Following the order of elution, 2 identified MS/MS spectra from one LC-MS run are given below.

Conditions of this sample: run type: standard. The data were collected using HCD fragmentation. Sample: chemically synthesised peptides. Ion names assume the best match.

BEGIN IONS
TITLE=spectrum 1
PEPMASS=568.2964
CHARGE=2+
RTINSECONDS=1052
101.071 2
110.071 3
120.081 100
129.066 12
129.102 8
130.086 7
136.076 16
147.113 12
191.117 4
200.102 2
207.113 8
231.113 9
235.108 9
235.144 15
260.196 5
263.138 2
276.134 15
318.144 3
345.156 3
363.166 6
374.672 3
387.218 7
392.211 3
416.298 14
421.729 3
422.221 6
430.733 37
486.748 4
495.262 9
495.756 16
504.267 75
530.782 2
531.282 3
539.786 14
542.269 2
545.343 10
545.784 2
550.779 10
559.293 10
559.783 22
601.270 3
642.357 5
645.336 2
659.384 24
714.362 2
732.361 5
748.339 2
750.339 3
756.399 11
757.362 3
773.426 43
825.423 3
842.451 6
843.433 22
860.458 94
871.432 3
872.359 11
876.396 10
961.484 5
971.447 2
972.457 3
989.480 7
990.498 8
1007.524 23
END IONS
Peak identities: 147.113 -> y1, 260.196 -> y2, 416.298 -> y3, 545.343 -> y4, 659.384 -> y5, 773.426 -> y6, 387.218 -> y6++, 860.458 -> y7, 430.733 -> y7++, 1007.524 -> y8, 504.267 -> y8++, 539.786 -> y9++, 129.066 -> b2, 276.134 -> b3, 363.166 -> b4, 876.396 -> b8, 989.480 -> b9, 129.102 -> y1-H2O, 130.086 -> y1-NH3, 642.357 -> y5-NH3, 756.399 -> y6-NH3, 842.451 -> y7-H2O, 843.433 -> y7-NH3, 421.729 -> y7-H2O++, 422.221 -> y7-NH3++, 990.498 -> y8-NH3, 495.262 -> y8-H2O++, 495.756 -> y8-NH3++, 530.782 -> y9-H2O++, 345.156 -> b4-H2O, 972.457 -> b9-NH3, 101.071 -> a2, 961.484 -> a9, 559.293 -> precursor-H2O++, 559.783 -> precursor-NH3++, 207.113 -> internal FS-CO, 235.108 -> internal FS, 120.081 -> imm. F
Assignment: GAFSNNERIK (confidence 99%)
Modifications: none
Mass error: +0.1 ppm
Matched intensity: 85%
Observed mass: 1134.578 Da
Residues whose order the peaks leave open: none

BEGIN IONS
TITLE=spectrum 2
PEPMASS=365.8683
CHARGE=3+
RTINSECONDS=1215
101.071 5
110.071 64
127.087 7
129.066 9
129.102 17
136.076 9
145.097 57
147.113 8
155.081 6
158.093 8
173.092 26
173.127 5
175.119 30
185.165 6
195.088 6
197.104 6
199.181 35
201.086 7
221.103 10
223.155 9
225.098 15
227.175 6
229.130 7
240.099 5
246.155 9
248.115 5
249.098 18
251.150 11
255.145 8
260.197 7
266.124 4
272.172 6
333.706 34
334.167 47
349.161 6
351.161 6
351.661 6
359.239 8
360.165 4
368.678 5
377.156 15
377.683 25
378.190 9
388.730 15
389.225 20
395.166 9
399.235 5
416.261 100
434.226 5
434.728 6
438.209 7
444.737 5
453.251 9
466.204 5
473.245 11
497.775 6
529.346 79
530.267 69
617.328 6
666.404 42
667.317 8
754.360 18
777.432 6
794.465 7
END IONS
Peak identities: 175.119 -> y1, 246.155 -> y2, 359.239 -> y3, 416.261 -> y4, 529.346 -> y5, 666.404 -> y6, 333.706 -> y6++, 794.465 -> y7, 497.775 -> y9++, 173.092 -> b2, 158.093 -> y1-NH3, 229.130 -> y2-NH3, 399.235 -> y4-NH3, 777.432 -> y7-NH3, 389.225 -> y7-NH3++, 453.251 -> y8-H2O++, 155.081 -> b2-H2O, 145.097 -> a2, 201.086 -> internal AE, 223.155 -> internal HL-CO, 251.150 -> internal HL, 266.124 -> internal QH, 377.156 -> internal EQH-H2O, 395.166 -> internal EQH, 466.204 -> internal AEQH, 101.071 -> imm. Q, 110.071 -> imm. H
Assignment: TAEQHLGLAR (confidence 99%)
Modifications: none
Mass error: -0.2 ppm
Matched intensity: 57%
Observed mass: 1094.583 Da
Residues whose order the peaks leave open: none